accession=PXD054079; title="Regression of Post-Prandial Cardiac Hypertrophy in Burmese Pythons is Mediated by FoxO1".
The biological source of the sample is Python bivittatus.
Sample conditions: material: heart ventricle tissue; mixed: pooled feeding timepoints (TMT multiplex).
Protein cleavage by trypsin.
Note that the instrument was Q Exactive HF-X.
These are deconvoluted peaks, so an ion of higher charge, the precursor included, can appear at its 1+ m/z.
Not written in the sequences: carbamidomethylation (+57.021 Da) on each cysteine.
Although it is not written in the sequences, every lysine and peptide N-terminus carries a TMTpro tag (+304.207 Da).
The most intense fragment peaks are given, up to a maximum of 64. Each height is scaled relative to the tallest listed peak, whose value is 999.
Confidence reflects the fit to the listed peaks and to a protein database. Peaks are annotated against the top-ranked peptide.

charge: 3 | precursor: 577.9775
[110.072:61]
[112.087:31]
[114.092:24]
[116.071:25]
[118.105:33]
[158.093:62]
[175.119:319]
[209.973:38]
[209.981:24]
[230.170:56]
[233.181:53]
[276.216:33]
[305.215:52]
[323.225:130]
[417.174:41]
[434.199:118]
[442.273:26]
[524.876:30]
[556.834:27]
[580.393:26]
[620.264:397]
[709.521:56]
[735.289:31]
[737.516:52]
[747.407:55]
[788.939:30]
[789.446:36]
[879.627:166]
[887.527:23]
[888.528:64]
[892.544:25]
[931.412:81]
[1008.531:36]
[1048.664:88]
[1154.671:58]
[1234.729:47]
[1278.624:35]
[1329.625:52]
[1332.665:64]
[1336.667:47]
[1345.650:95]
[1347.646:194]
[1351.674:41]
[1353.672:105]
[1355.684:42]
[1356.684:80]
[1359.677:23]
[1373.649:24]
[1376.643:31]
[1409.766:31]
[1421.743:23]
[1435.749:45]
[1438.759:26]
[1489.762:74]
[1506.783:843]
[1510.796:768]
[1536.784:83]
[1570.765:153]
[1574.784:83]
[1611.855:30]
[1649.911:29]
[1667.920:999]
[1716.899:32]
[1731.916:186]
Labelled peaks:
y1: 175.119
y4: 434.199
y6: 620.264
y7: 735.289
b1: 737.516
b4 2+: 556.834
y1-NH3: 158.093
y4-NH3: 417.174
y9-CH4SO: 931.412
b4-CH4SO: 1048.664
b6-CH4SO: 1234.729
a1: 709.521
precursor: 1731.916
immonium R-NH3: 112.087
cleaved tag: 305.215
Possible peptides:
1) KM[Oxidation]IDGESGDR (prob. 0.99)
Chemical formula: C59[13C]14H124N16[15N]4O25S
Calculated monoisotopic mass: 1730.9118 Da
Intensity explained: 24%
Observed mass: 1730.911 Da
Residues whose order the peaks leave open: M2-I3, G5-E6, S7-D9